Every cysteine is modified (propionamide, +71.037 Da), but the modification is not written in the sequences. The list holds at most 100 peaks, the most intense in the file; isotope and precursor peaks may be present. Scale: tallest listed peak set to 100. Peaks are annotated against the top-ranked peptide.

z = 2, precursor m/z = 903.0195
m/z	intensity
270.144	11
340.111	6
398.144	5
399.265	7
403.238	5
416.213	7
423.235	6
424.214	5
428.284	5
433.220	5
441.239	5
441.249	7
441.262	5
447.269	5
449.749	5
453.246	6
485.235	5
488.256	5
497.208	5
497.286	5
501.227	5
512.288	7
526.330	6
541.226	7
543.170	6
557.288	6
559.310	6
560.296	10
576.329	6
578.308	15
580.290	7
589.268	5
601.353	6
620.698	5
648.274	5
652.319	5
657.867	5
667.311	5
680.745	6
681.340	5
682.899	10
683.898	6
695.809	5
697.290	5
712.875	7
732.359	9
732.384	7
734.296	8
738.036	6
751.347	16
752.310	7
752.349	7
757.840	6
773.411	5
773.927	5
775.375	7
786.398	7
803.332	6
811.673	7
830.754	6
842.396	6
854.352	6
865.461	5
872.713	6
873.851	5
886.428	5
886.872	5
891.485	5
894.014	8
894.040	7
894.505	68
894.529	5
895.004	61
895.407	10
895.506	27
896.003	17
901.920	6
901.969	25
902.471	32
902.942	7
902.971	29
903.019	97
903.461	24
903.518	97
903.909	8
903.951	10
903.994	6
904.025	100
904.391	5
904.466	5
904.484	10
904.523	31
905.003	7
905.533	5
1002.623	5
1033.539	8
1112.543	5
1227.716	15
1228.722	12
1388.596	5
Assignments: 576.329 is y5, 1002.623 is y9, 1227.716 is y11 +PQ, 682.899 is y12(2+) +H, 441.249 is b4, 578.308 is b5 +H, 773.411 is b14(2+), 559.310 is y5-17, 423.235 is b4-18, 424.214 is b4-17, 560.296 is b5-18, 786.398 is b7-17, 449.749 is b8-18(2+), 894.014 is precursor-18(2+), 894.505 is precursor-17(2+), 903.019 is precursor(2+), 895.004 is precursor-17(2+) iso1, 895.506 is precursor-17(2+) iso2, 896.003 is precursor-17(2+) iso3, 903.518 is precursor(2+) iso1, 1228.722 is y11 iso1
Putative IDs:
- QNVVHPQLLSLTSQLK (80%)
Neutral mass: 1804.024 Da

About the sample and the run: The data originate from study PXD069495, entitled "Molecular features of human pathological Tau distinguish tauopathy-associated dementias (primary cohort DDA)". The sample was obtained from Homo sapiens. Sample details: material: cerebral cortex; clinical group: chronic traumatic encephalopathy; extract: sarkosyl-insoluble fraction. enzyme=trypsin. Analysis was carried out on timsTOF Pro.